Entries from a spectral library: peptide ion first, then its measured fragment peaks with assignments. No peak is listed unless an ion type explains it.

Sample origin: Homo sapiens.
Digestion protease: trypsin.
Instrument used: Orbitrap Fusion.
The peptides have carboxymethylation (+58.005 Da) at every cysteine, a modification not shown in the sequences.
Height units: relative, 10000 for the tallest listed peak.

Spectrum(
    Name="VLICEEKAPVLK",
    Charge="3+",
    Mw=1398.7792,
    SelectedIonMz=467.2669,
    masses=[129.102, 130.087, 147.113, 185.165, 213.161, 242.187, 260.198, 268.166, 310.217, 420.110, 448.264, 456.321, 527.359, 537.782, 538.284, 594.326, 650.875, 655.462, 784.496, 913.538, 1041.528, 1074.557],
    heights=[7915, 3652, 5259, 10000, 2275, 829, 2944, 1063, 1068, 1094, 1556, 4602, 2169, 3665, 3826, 5640, 2590, 1231, 1186, 1957, 1193, 4106],
    label=["y1-H2O", "y1-NH3", "y1", "a2", "b2", "y2-H2O", "y2", "internal APV", "internal PVL", "internal CEE", "y8-H2O²⁺", "y4", "y5", "y9²⁺", "y9²⁺ isotope", "y10²⁺", "y11²⁺", "y6", "y7", "y8", "b9", "y9"]
)
Confidence: 0.99

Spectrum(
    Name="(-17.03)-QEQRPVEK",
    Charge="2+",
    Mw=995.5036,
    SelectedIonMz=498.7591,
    masses=[129.102, 130.086, 147.113, 169.134, 197.129, 213.087, 241.083, 258.146, 263.125, 276.157, 326.174, 369.143, 370.211, 378.724, 472.279, 481.290, 482.274, 489.757, 508.219, 525.246, 611.359, 628.376, 693.373, 704.347, 721.370, 822.417, 850.413],
    heights=[8013, 4666, 6754, 1697, 769, 695, 1199, 4714, 740, 2518, 1214, 1212, 805, 1839, 2123, 735, 701, 1205, 865, 6426, 807, 979, 7572, 783, 7548, 3974, 10000],
    label=["y1-H2O", "y1-NH3", "y1", "internal PV-CO", "internal PV", "a2", "b2", "y2-H2O", "b4²⁺", "y2", "internal PVE", "b3", "y6-NH3²⁺", "y6²⁺", "y4", "internal QRPV", "internal RPVE", "p-H2O²⁺", "b4-NH3", "b4", "y5-NH3", "y5", "a6", "b6-NH3", "b6", "a7", "b7"]
)
Confidence: 0.99

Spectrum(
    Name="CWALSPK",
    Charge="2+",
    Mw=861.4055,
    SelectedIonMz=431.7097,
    masses=[129.102, 130.087, 134.027, 147.113, 159.092, 226.156, 244.166, 320.108, 330.093, 331.199, 348.104, 444.288, 515.322],
    heights=[7025, 2038, 1639, 3831, 5758, 1848, 9882, 8683, 1662, 5690, 1319, 1584, 10000],
    label=["y1-H2O", "y1-NH3", "a1", "y1", "imm W", "y2-H2O", "y2", "a2", "b2-H2O", "y3", "b2", "y4", "y5"]
)
Confidence: 0.98

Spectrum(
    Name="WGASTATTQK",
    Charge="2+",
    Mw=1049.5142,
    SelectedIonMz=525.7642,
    masses=[129.102, 130.086, 147.113, 159.092, 244.109, 257.163, 258.146, 275.172, 315.148, 376.221, 477.267, 517.256, 548.310, 649.358, 736.389, 807.425, 864.450],
    heights=[5073, 1597, 2957, 10000, 3535, 1892, 2334, 3462, 772, 1680, 1725, 2450, 2468, 2085, 4609, 4292, 8711],
    label=["y1-H2O", "y1-NH3", "y1", "imm W", "b2", "y2-H2O", "y2-NH3", "y2", "b3", "y3", "y4", "p-NH3²⁺", "y5", "y6", "y7", "y8", "y9"]
)
Confidence: 0.99